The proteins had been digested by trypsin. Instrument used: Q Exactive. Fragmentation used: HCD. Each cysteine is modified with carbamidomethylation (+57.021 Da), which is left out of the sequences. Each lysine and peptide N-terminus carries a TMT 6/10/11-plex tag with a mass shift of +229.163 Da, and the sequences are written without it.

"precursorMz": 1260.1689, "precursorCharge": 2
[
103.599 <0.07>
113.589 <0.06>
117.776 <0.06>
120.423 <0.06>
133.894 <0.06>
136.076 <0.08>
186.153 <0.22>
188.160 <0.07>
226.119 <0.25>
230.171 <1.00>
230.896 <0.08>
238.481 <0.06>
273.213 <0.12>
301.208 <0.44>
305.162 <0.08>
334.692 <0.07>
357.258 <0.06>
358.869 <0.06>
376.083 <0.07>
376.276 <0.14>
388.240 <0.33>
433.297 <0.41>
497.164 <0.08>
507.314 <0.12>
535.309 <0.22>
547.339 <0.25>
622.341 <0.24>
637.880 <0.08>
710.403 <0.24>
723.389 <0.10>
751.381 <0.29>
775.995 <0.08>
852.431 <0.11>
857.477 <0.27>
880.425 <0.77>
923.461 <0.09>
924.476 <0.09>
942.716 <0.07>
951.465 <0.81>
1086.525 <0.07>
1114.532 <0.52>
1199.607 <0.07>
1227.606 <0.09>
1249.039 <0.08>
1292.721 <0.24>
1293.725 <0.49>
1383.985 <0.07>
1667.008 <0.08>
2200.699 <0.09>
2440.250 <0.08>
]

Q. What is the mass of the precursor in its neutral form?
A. That works out to 2518.323 Da: (m/z − 1.00728) × 2.

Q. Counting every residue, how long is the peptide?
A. Its length is 18 residues.

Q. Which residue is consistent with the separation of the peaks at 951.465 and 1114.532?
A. A residue mass of 163.063, that of tyrosine (Y), matches the observed gap of 163.067.

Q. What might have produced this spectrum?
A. ASFSEEAYIPPQIFYNGK, probability 99%

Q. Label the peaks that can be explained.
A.
* 136.076 = immonium Y
* 226.119 = int. PQ
* 230.171 = tag ion
* 273.213 = a1
* 301.208 = b1
* 376.276 = y1
* 388.240 = b2
* 433.297 = y2
* 507.314 = a3
* 535.309 = b3
* 547.339 = y3
* 622.341 = b4
* 710.403 = y4
* 723.389 = a5
* 751.381 = b5
* 852.431 = a6
* 857.477 = y5
* 880.425 = b6
* 951.465 = b7
* 1086.525 = a8
* 1114.532 = b8
* 1227.606 = b9
* 1292.721 = y9

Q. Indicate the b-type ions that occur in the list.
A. b1, b2, b3, b4, b5, b6, b7, b8 and b9.

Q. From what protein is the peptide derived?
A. E3 ubiquitin-protein ligase RNF123 (Rnf123, Q5XPI3), residues 579 to 596.